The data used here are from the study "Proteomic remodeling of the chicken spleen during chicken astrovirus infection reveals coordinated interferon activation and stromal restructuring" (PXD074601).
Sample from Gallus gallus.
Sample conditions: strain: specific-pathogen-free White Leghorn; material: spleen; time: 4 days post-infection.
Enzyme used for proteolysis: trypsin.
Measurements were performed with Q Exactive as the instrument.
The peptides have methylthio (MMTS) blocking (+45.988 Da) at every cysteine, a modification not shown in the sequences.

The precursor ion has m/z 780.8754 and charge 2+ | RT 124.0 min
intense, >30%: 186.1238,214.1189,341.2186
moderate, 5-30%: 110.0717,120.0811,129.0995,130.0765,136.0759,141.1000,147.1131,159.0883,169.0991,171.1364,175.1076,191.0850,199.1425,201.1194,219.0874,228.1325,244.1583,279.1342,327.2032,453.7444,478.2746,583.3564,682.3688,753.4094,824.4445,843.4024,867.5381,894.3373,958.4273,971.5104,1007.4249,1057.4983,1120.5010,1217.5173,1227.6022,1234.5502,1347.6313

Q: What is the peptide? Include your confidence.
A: NVLNCFAAGFHPPK
Probability: 0.99

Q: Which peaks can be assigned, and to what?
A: 147.11 y1; 341.22 y3; 478.27 y4; 682.37 y6; 753.41 y7; 824.44 y8; 971.51 y9; 1120.50 y10; 1234.55 y11; 1347.63 y12; 214.12 b2; 327.20 b3; 1217.52 y11-17; 186.12 a2; 228.13 int LN; 110.07 H immonium; 120.08 F immonium